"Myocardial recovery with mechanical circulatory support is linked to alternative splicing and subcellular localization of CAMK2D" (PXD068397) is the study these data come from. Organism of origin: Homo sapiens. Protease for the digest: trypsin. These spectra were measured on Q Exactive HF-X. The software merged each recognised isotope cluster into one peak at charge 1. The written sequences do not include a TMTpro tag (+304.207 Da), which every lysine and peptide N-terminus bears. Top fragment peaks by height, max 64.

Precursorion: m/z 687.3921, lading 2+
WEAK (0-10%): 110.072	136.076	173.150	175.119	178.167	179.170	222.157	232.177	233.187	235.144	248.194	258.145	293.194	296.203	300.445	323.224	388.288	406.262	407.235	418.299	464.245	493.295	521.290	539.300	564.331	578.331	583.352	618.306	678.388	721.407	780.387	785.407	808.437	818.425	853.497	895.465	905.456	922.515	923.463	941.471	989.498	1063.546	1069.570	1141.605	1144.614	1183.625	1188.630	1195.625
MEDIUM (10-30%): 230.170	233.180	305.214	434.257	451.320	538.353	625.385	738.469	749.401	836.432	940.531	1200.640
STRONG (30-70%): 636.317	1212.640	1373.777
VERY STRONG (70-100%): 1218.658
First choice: ESDLSSK - 0.99
Calculated monoisotopic mass: 1372.7695 Da
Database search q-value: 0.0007
Source protein: Kinectin (KTN1, Q86UP2)
Location: 953-959
Peak assignments: 451.320 y(1), 538.353 y(2), 625.385 y(3), 738.469 y(4), 853.497 y(5), 940.531 y(6), 434.257 b(1), 521.290 b(2), 636.317 b(3), 749.401 b(4), 836.432 b(5), 923.463 b(6), 922.515 y(6)-H2O, 618.306 b(3)-H2O, 818.425 b(5)-H2O, 905.456 b(6)-H2O, 406.262 a(1), 493.295 a(2), 721.407 a(4), 808.437 a(5), 895.465 a(6), 678.388 precursor-H2O 2+, 1373.777 precursor, 305.214 tag ion